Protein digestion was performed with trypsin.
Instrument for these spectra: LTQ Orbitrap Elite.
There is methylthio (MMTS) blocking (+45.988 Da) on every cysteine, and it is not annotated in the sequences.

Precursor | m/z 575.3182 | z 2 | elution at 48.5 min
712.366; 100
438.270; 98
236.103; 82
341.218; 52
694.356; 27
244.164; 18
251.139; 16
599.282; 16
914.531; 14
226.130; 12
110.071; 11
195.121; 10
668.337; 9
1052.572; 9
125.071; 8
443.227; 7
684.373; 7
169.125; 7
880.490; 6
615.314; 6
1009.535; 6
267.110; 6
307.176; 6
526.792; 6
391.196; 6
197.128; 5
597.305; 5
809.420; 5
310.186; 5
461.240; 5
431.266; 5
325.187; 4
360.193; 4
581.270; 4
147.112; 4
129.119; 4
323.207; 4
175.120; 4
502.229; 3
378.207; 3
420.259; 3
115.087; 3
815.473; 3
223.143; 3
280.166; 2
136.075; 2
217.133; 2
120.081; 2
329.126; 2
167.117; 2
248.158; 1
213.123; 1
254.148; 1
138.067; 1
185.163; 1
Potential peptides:
1) CPVRIPPPPK	favoured, 70%
2) something else	outside chance, 30%
Assignments:
712.366; 100 [b6]
438.270; 98 [y4]
236.103; 82 [unassigned]
341.218; 52 [y3]
694.356; 27 [b6-H2O]
244.164; 18 [y2]
251.139; 16 [unassigned]
599.282; 16 [unassigned]
914.531; 14 [unassigned]
226.130; 12 [unassigned]
110.071; 11 [unassigned]
195.121; 10 [unassigned]
668.337; 9 [unassigned]
1052.572; 9 [unassigned]
125.071; 8 [unassigned]
443.227; 7 [unassigned]
684.373; 7 [a6]
169.125; 7 [unassigned]
880.490; 6 [unassigned]
615.314; 6 [b5]
1009.535; 6 [unassigned]
267.110; 6 [unassigned]
307.176; 6 [unassigned]
526.792; 6 [unassigned]
391.196; 6 [unassigned]
197.128; 5 [internal PV]
597.305; 5 [b5-H2O]
809.420; 5 [b7]
310.186; 5 [unassigned]
461.240; 5 [unassigned]
431.266; 5 [unassigned]
325.187; 4 [unassigned]
360.193; 4 [unassigned]
581.270; 4 [unassigned]
147.112; 4 [y1]
129.119; 4 [unassigned]
323.207; 4 [y3-H2O]
175.120; 4 [unassigned]
502.229; 3 [b4]
378.207; 3 [unassigned]
420.259; 3 [y4-H2O]
115.087; 3 [unassigned]
815.473; 3 [unassigned]
223.143; 3 [unassigned]
280.166; 2 [unassigned]
136.075; 2 [unassigned]
217.133; 2 [unassigned]
120.081; 2 [unassigned]
329.126; 2 [unassigned]
167.117; 2 [unassigned]
248.158; 1 [unassigned]
213.123; 1 [unassigned]
254.148; 1 [unassigned]
138.067; 1 [unassigned]
185.163; 1 [unassigned]